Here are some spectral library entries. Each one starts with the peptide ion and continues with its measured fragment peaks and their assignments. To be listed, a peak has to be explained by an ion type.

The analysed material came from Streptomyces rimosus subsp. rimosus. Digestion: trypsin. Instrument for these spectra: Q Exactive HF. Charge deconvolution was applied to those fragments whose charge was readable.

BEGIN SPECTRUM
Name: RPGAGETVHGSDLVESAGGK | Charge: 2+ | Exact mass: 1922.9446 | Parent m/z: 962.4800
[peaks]
[1923.96, 999] precursor
[1164.54, 109] b12
[1376.69, 88] b14
[1505.74, 82] b15
[1277.63, 71] b13
[548.27, 49] y6
[1574.76, 44] b16-H2O
[419.23, 40] y5
[1645.80, 36] b17-H2O
[1592.77, 34] b16
[768.40, 32] b8
[905.46, 29] b9
[261.16, 29] y3
[254.16, 26] b2
[760.42, 23] y8
[1156.56, 22] y12
[332.19, 19] y4
[1777.86, 19] b19
[1019.50, 19] y11
[1249.63, 17] a13
[945.46, 16] b10-NH3
[647.34, 13] y7
[338.18, 12] internal TVH
[530.26, 10] y6-H2O
[860.92, 10] b18^2+
[147.11, 10] y1
END SPECTRUM
Certainty: 99%